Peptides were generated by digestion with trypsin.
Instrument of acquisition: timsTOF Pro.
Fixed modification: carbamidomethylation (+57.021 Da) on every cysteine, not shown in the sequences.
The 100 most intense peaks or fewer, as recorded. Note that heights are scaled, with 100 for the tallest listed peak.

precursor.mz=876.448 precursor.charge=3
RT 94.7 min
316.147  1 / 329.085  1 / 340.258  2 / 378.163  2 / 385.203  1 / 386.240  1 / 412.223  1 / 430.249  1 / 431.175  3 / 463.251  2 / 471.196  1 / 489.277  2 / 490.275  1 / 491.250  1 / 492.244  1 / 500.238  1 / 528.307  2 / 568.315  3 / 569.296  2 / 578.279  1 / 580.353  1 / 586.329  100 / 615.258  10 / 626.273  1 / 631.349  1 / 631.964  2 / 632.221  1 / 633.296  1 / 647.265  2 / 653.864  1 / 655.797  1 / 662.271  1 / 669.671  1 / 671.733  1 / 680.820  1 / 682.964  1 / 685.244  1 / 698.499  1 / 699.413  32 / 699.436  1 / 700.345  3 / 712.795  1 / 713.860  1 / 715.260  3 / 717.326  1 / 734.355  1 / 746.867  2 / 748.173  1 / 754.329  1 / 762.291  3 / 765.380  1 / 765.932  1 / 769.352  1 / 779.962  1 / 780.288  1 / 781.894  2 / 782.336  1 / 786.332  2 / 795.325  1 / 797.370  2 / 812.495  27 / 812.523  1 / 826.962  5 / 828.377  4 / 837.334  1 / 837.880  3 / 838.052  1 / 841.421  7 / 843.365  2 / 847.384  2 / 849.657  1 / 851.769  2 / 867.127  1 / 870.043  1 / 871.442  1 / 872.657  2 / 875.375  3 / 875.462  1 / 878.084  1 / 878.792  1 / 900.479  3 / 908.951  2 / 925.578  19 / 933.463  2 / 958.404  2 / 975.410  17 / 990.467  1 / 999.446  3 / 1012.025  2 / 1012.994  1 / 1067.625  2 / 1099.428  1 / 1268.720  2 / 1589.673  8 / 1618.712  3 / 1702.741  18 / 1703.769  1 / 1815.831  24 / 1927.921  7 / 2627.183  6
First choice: TEFLSSYM(ox)PSTVDDIILIPGSLGR
Estimated confidence: almost certain
Modifications: oxidation on M8; Chemical formula: C117H187N27O39S; Calculated monoisotopic mass: 2626.3200 Da; Cleavages seen: 12 of 23; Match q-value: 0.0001; Observed mass: 2626.322 Da
Fragment assignments: [(316.15, "internal TVD"), (340.26, "internal IIL"), (378.16, "b3"), (431.18, "internal TVDD"), (463.25, "a4"), (489.28, "y5"), (491.25, "b4"), (500.24, "internal PSTVD"), (568.32, "y6-H2O"), (569.30, "y6-NH3"), (578.28, "b5"), (586.33, "y6"), (615.26, "internal PSTVDD"), (699.41, "y7"), (812.50, "y8"), (826.96, "y16(2+)"), (828.38, "b7"), (900.48, "y17(2+)"), (925.58, "y9"), (975.41, "b8"), (1268.72, "y12"), (1589.67, "b14"), (1702.74, "b15"), (1815.83, "b16")]